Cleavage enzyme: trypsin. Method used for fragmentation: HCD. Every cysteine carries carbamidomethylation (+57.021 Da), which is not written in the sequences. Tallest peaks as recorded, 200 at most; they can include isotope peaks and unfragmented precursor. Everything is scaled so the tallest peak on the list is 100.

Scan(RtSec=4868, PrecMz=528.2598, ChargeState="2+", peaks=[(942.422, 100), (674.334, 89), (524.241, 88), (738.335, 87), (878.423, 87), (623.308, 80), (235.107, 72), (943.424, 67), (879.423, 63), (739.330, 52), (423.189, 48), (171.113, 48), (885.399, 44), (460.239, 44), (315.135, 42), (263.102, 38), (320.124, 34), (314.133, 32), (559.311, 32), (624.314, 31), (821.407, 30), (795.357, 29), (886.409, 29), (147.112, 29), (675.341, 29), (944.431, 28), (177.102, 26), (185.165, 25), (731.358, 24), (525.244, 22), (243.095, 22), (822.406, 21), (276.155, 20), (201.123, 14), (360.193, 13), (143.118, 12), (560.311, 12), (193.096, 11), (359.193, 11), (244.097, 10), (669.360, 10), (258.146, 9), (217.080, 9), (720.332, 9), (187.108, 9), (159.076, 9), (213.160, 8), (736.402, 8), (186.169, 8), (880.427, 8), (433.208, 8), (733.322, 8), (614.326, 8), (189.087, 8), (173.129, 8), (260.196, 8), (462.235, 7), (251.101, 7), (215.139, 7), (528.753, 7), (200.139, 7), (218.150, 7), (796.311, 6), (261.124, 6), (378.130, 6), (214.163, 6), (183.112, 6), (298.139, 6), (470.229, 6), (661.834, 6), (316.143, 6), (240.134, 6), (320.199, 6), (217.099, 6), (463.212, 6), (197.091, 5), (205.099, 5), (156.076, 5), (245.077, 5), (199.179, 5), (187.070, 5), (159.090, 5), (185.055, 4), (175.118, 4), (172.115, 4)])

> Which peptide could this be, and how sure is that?
LGFDVTM(ox)EK (very strong, 99%)

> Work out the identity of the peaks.
143.118 a2; 147.112 y1; 171.113 b2; 172.115 b2 isotope; 258.146 y2-H2O; 276.155 y2; 320.124 internal GFD; 359.193 y3-CH4SO; 378.130 internal TM(ox)E; 423.189 y3; 433.208 b4; 460.239 y4-CH4SO; 524.241 y4; 525.244 y4 isotope; 559.311 y5-CH4SO; 560.311 y5-CH4SO isotope; 623.308 y5; 624.314 y5 isotope; 674.334 y6-CH4SO; 675.341 y6-CH4SO isotope; 738.335 y6; 821.407 y7-CH4SO; 822.406 y7-CH4SO isotope; 878.423 y8-CH4SO; 879.423 y8-CH4SO isotope; 880.427 y8-CH4SO 2nd isotope; 885.399 y7; 886.409 y7 isotope; 942.422 y8; 943.424 y8 isotope; 944.431 y8 2nd isotope

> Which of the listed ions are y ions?
y1, y2, y3, y4, y5, y6, y7 and y8.